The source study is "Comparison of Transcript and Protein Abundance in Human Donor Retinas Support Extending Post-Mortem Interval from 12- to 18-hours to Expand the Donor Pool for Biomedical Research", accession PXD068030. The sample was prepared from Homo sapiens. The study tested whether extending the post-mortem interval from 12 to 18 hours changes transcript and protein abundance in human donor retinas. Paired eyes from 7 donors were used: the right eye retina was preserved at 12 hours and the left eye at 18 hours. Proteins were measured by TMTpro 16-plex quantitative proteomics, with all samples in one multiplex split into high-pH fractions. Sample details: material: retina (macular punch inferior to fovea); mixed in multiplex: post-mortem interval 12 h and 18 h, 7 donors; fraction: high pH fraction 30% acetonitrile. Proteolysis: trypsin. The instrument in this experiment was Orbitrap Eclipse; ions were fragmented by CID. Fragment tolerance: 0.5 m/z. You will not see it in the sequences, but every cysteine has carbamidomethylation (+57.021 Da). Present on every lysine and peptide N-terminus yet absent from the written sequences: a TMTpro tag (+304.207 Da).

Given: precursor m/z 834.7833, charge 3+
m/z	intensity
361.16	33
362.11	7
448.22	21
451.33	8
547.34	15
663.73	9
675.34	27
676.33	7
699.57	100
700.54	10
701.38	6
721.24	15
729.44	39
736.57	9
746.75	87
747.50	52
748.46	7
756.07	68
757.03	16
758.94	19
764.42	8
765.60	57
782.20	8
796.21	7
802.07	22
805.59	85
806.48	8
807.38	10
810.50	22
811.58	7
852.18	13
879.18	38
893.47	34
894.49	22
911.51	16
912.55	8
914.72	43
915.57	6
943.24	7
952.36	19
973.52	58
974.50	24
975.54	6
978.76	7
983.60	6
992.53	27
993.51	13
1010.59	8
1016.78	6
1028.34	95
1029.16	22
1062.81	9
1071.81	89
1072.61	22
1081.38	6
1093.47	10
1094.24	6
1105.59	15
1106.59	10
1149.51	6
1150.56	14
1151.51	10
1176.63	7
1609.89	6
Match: AASLYYPQQAIVFAQVSGER 99%
Modified residues: only the fixed ones
Share of listed intensity explained: 62%
Bond coverage: 11 of 19
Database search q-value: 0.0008
Observed mass: 2501.328 Da
Order not shown by the fragments: A1-Y5, P7-Q9, G18-R20
Fragment matches: 361.16: y3; 448.22: y4; 547.34: y5; 675.34: y6; 893.47: y8; 992.53: y9; 1105.59: y10; 1176.63: y11; 765.60: y14^2; 810.50: b5; 973.52: b6; 699.57: b10^2; 756.07: b11^2; 1609.89: b12; 805.59: b12^2; 879.18: b13^2; 914.72: b14^2; 978.76: b15^2; 1071.81: b17^2; 1062.81: b17-18^2; 1028.34: b16^2 or y18^2; 362.11: y3+i; 676.33: y6+i; 811.58: b5+i; 894.49: y8+i; 993.51: y9+i; 1106.59: y10+i